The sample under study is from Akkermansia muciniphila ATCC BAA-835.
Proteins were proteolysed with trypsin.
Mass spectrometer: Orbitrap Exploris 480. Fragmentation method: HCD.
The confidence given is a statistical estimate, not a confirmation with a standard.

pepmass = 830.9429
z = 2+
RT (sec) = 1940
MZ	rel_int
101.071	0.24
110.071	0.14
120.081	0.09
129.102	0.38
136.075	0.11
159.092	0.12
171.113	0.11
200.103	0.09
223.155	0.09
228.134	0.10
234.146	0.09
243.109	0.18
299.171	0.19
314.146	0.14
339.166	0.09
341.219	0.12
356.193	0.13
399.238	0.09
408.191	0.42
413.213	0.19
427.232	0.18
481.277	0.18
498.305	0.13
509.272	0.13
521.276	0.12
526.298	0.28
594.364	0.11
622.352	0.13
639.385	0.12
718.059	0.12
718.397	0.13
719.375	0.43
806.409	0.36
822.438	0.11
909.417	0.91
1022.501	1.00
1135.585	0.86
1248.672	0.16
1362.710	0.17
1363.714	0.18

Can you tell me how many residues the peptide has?
It has 15 residues.

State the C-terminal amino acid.
The residue is lysine (K).

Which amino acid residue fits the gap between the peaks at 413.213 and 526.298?
A residue mass of 113.084, that of leucine or isoleucine (L/I), matches the observed gap of 113.085.

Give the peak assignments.
| m/z | ion |
|---|---|
| 234.146 | y2 +SK |
| 408.191 | y3 +C[Propionamide] |
| 521.276 | y4 +L |
| 719.375 | y6 +PT |
| 806.409 | y7 +S |
| 909.417 | y8 +C |
| 1022.501 | y9 +L |
| 1135.585 | y10 +L |
| 1248.672 | y11 +L |
| 1362.710 | y12 +N |
| 171.113 | b2 +VA |
| 299.171 | b3 +Q |
| 413.213 | b4 +N |
| 526.298 | b5 +L |
| 639.385 | b6 +L |
| 129.102 | y1-H2O |
| 509.272 | b5-NH3 |
| 622.352 | b6-NH3 |
| 498.305 | a5 |
| 200.103 | internal AQ |
| 228.134 | internal NL |
| 243.109 | internal QN |
| 314.146 | internal AQN |
| 341.219 | internal NLL |
| 356.193 | internal QNL |
| 427.232 | internal AQNL |
| 101.071 | imm(Q) |
| 1363.714 | y12 13C |

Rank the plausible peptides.
VAQNLLLCSPTLC[Propionamide]SK
Match probability: 0.90
Next best: -

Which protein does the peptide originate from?
Class II aldolase/adducin family protein (Amuc_1829, B2UN36), residues 69 to 83.

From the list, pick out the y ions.
y2, y3, y4, y6, y7, y8, y9, y10, y11 and y12.

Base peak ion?
m/z 1022.501: y9, the last 9 residues (LCSPTLCSK), charge 1+.

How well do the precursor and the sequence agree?
The deviation from the calculated m/z of 830.9417 is +1.5 ppm.